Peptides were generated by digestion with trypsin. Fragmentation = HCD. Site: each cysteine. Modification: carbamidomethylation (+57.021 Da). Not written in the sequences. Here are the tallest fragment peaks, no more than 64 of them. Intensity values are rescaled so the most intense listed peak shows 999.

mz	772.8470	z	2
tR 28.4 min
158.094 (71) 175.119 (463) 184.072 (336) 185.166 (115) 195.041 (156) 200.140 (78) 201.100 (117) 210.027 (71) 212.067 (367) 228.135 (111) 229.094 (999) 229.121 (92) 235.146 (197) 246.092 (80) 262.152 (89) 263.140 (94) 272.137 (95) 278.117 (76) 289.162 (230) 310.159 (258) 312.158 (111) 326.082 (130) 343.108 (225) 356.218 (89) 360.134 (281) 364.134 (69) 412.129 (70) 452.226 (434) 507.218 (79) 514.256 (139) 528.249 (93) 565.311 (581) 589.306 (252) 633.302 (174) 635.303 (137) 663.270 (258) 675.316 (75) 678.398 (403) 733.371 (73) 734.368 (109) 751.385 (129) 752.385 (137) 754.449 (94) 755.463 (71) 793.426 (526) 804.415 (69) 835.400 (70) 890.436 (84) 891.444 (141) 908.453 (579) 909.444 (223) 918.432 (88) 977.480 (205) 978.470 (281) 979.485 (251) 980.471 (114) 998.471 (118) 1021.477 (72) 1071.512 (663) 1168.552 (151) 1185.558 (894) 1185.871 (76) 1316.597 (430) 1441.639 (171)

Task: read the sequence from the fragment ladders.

The precursor appears at m/z 772.8470 with charge 2+; its neutral mass is 1543.679 Da.

For the y series, read from the C-terminus and start from water plus a proton (19.018):
y1 175.119: +156.101 = R
y2 289.162: +114.043 = N
y3 452.226: +163.064 = Y
y4 565.311: +113.085 = L/I
y5 678.398: +113.087 = L/I
y6 793.426: +115.028 = D
y7 908.453: +115.027 = D
y8 1071.512: +163.059 = Y
y9 1185.558: +114.046 = N
y10 1316.597: +131.039 = M
Step from the last y ion to MH+: 228.09 = a gap (could be M + P, or N + N, in either order)

We read the b series from the N-terminus, starting from a proton (1.007):
b2 229.094: +228.087 = a gap (could be M + P, or N + N, in either order)
b3 360.134: +131.040 = M

Together the steps give [228.087 Da]MNYDDLLYNR, with each open stretch written as its mass. I and L are not distinguished.

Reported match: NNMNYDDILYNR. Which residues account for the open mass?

228.087 Da is NN, whose residues add up to 228.086.
The whole peptide comes to 1543.673 Da, against 1543.679 measured.

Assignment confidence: high
What each peak is: y(1)-NH3 at 158.09, y(1) at 175.12, a(2) at 201.10, b(2)-NH3 at 212.07, b(2) at 229.09, internal DI at 229.12, internal NM at 246.09, y(2)-NH3 at 272.14, internal NY at 278.12, y(2) at 289.16, b(3)-NH3 at 343.11, b(3) at 360.13, y(3) at 452.23, y(4) at 565.31, y(5) at 678.40, y(6) at 793.43, y(7)-H2O at 890.44, y(7) at 908.45, y(8) at 1071.51, y(9) at 1185.56, y(10) at 1316.60